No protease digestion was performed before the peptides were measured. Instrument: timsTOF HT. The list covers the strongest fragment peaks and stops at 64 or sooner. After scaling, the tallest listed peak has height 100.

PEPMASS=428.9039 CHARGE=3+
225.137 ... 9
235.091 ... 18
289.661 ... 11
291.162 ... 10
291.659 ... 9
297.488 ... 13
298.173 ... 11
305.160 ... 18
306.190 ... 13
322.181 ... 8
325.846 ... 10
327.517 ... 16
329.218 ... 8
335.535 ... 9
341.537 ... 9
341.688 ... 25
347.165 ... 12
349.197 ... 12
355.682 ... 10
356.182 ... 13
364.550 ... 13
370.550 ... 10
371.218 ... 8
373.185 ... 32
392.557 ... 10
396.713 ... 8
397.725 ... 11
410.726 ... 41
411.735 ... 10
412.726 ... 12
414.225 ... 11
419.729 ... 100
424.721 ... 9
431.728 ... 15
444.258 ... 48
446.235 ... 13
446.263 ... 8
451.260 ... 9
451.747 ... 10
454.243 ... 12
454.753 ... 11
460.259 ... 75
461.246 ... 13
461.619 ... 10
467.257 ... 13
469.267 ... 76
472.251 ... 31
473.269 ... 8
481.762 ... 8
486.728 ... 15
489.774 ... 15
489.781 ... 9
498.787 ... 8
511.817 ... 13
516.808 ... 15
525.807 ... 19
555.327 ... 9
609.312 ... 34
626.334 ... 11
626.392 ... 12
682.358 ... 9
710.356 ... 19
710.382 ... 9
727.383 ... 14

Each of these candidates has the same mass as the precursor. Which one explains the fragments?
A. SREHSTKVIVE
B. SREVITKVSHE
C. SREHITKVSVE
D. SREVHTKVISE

Choose D, SREVHTKVISE. Match counts for b and y ions: 1 for A, 2 for B, 1 for C and 10 for D.

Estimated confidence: 99%
Explained peaks: 235.091: y2 | 373.185: b3 | 472.251: b4 | 609.312: b5 | 305.160: b5^2 | 710.356: b6 | 355.682: b6^2 | 419.729: b7^2 | 469.267: b8^2 | 525.807: b9^2 | 454.243: b4-H2O | 347.165: b6-NH3^2 | 410.726: b7-H2O^2 | 460.259: b8-H2O^2 | 516.808: b9-H2O^2 | 444.258: a4 | 329.218: int. TKV